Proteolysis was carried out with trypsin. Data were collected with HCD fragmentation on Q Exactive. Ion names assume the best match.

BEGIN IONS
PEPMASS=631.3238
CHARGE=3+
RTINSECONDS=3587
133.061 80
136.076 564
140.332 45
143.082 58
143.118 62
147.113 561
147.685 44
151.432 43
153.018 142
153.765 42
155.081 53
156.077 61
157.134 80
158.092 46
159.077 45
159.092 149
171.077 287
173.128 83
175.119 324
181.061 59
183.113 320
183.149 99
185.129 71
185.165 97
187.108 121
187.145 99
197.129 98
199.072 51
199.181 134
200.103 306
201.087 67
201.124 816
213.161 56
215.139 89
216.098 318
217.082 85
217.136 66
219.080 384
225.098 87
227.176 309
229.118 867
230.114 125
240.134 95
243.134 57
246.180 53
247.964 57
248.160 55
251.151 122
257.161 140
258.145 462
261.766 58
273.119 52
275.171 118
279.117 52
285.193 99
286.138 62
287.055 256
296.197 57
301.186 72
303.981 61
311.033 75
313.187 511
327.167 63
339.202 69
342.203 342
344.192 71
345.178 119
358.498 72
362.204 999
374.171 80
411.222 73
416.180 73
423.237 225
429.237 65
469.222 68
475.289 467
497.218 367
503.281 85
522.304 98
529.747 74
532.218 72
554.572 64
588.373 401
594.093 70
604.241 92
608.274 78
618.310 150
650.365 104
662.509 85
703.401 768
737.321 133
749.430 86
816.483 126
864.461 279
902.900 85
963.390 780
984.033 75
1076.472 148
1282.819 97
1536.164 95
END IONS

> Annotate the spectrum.
- imm Y, 136.08
- y1, 147.11
- a2, 219.08
- y2-H2O, 257.16
- y2-NH3, 258.15
- y2, 275.17
- int. DLL, 342.20
- y3-H2O, 344.19
- y3-NH3, 345.18
- y3, 362.20
- int. DLLS, 429.24
- a4, 469.22
- y4, 475.29
- b4, 497.22
- y5, 588.37
- y6, 703.40
- y7, 816.48
- b8, 963.39
- b9, 1076.47

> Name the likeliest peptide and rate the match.
DMLHSYTDLLDLLSQK
Reliability: near certain, 98%

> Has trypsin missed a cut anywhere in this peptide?
No.

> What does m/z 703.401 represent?
The identity of the m/z 703.401 peak is y6: the last 6 residues (DLLSQK), charge 1+.